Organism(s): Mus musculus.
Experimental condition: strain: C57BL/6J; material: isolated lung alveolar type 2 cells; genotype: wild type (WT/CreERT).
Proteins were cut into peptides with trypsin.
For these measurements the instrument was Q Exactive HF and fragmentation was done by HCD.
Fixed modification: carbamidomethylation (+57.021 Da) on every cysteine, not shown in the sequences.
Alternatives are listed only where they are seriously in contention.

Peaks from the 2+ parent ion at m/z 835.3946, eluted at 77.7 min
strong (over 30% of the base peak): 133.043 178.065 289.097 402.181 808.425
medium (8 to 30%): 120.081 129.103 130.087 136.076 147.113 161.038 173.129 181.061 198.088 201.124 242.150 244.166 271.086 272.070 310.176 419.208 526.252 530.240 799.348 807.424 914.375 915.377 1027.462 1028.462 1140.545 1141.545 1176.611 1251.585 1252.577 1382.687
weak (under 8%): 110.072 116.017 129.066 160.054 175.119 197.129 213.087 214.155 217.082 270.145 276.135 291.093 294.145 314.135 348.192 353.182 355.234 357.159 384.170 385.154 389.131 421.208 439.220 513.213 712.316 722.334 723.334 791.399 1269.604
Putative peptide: CQLQLLDSGESEYK
Confidence: 99%
Mods: only the fixed ones; Calculated mass: 1668.7665 Da; Mass error: +4.9 ppm; Bonds covered: 11 of 13; Protein: Protein mono-ADP-ribosyltransferase PARP3 (Parp3, Q3ULW8); Location: 324-337; Species: Mus musculus
Peak annotations: 129.103: y1-H2O, 130.087: y1-NH3, 133.043: a1, 136.076: imm Y, 147.113: y1, 214.155: internal QL-CO, 217.082: internal ES, 242.150: internal QL, 271.086: b2-H2O, 272.070: b2-NH3, 289.097: b2, 310.176: y2, 355.234: internal LQL, 384.170: b3-H2O, 385.154: b3-NH3, 389.131: internal DSGE, 402.181: b3, 421.208: y3-H2O, 439.220: y3, 513.213: b4-NH3, 526.252: y4, 530.240: b4, 712.316: y6, 799.348: y7, 914.375: y8, 1027.462: y9, 1140.545: y10, 1251.585: y11-NH3